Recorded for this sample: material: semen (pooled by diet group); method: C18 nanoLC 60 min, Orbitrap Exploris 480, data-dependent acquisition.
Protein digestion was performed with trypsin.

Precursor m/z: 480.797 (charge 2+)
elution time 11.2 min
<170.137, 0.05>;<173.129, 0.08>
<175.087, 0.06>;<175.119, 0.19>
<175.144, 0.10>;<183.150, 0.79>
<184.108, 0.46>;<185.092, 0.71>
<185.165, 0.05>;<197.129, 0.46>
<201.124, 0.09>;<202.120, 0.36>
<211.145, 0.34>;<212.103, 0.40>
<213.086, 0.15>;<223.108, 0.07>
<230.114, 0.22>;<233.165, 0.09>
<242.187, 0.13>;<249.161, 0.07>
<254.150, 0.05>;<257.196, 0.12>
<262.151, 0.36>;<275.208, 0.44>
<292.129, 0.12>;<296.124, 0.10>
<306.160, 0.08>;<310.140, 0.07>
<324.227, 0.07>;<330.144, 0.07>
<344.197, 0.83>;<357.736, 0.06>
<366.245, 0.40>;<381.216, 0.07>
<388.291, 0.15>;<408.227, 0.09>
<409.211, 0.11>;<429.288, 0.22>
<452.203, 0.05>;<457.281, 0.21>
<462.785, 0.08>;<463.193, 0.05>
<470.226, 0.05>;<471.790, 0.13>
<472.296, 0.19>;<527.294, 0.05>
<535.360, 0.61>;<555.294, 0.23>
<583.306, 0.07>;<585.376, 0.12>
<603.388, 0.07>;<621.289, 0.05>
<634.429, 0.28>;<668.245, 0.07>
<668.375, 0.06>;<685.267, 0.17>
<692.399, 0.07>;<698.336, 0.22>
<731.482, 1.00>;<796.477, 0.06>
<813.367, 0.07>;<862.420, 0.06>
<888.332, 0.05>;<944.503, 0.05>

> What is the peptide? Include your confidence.
QTPVFIKK (high)

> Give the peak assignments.
731.482  y6
344.197  internal PVF
535.360  y4
275.208  y2
212.103  b2-H2O
366.245  y6²⁺
202.120  a2
634.429  y5
555.294  b5-H2O
230.114  b2
457.281  internal PVFI
213.086  b2-NH3
388.291  y3
471.790  p-H2O²⁺
257.196  y2-H2O
585.376  internal PVFIK
409.211  b4-NH3
408.227  b4-H2O
310.140  b3-NH3
668.375  b6-H2O
796.477  b7-H2O

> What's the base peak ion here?
That's y6 at m/z 731.482, in other words the last 6 residues (PVFIKK), charge 1+.